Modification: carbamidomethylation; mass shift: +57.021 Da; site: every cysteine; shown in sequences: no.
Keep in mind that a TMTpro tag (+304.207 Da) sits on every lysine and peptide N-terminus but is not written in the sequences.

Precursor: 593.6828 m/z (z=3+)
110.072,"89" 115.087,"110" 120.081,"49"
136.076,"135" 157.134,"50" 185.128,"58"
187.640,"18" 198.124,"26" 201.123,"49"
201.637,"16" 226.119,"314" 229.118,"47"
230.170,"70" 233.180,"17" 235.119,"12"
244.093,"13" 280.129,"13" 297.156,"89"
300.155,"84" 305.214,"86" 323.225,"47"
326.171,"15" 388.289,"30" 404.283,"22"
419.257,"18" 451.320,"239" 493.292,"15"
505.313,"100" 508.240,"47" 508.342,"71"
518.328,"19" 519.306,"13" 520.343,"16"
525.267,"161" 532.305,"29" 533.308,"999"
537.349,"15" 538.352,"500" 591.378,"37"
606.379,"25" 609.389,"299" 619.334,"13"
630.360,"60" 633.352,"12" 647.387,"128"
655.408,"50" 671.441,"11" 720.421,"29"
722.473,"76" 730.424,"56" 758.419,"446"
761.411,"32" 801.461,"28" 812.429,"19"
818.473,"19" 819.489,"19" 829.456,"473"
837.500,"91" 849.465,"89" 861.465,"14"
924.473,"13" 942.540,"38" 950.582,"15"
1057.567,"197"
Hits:
1. PMPQALDLASK - firm, 99%
Calculated mass: 1778.0257 Da; Matched intensity: 78%; Bond coverage: 9 of 10; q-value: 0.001; Measured neutral mass: 1778.027 Da; Residues whose order the peaks leave open: P1-M2
Fragment matches:
| m/z | ion |
|---|---|
| 451.320 | y_1 |
| 538.352 | y_2 |
| 609.389 | y_3 |
| 722.473 | y_4 |
| 837.500 | y_5 |
| 419.257 | y_5^2+ |
| 950.582 | y_6 |
| 533.308 | b_2 |
| 630.360 | b_3 |
| 758.419 | b_4 |
| 829.456 | b_5 |
| 942.540 | b_6 |
| 1057.567 | b_7 |
| 520.343 | y_2-18 |
| 591.378 | y_3-18 |
| 819.489 | y_5-18 |
| 812.429 | b_5-17 |
| 505.313 | a_2 |
| 730.424 | a_4 |
| 801.461 | a_5 |
| 157.134 | internal AL-28 |
| 185.128 | internal AL |
| 198.124 | internal PQ-28 |
| 201.123 | internal LD-28 |
| 226.119 | internal PQ |
| 229.118 | internal LD |
| 297.156 | internal PQA |
| 300.155 | internal ALD |
| 525.267 | internal PQALD |
| 305.214 | tag ion |

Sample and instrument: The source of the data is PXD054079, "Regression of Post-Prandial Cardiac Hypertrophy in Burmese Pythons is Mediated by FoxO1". Organism: Python bivittatus. Experimental condition: material: heart ventricle tissue; mixed: pooled feeding timepoints (TMT multiplex). Protease: trypsin. Recorded on Q Exactive HF-X. Where isotope peaks gave a fragment's charge, it was converted to its singly charged m/z.